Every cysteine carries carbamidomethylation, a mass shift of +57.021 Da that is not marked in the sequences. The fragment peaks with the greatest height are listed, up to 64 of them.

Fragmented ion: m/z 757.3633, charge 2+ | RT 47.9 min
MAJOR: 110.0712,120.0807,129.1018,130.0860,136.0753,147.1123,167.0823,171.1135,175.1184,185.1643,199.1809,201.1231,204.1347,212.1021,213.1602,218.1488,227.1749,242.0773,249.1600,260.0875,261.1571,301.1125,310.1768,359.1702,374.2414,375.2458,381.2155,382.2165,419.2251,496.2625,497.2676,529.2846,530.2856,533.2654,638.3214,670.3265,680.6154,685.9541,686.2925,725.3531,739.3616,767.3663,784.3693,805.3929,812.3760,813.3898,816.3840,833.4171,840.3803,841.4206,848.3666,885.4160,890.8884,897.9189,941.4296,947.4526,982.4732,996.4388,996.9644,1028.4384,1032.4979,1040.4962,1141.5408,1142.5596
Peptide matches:
- GSDLTVTSDVNYSR - very high, 99%
Modified residues: none
Formula: C62H100N18O26
Calculated mass: 1512.7056 Da
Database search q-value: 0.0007
Source protein: Apolipophorins (100120378, A0A7M7G5E8)
Residues: 1676-1689
Organism: Nasonia vitripennis
Observed mass: 1512.712 Da
Order not fixed by the main ion series: G1-D3, S8-D9, V10-S13
What each peak is: immonium Y 136.0753; y1 175.1184; b3-H2O 242.0773; b3 260.0875; y5 638.3214; y7 840.3803; y8 941.4296; y9 1040.4962; y10 1141.5408

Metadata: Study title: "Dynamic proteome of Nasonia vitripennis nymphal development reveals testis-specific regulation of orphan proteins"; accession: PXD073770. Source organism: Nasonia vitripennis. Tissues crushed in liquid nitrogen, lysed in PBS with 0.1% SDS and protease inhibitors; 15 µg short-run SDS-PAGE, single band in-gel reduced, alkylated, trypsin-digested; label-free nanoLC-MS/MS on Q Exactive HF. Digestion of the proteins employed trypsin. Mass spectrometer: Q Exactive HF.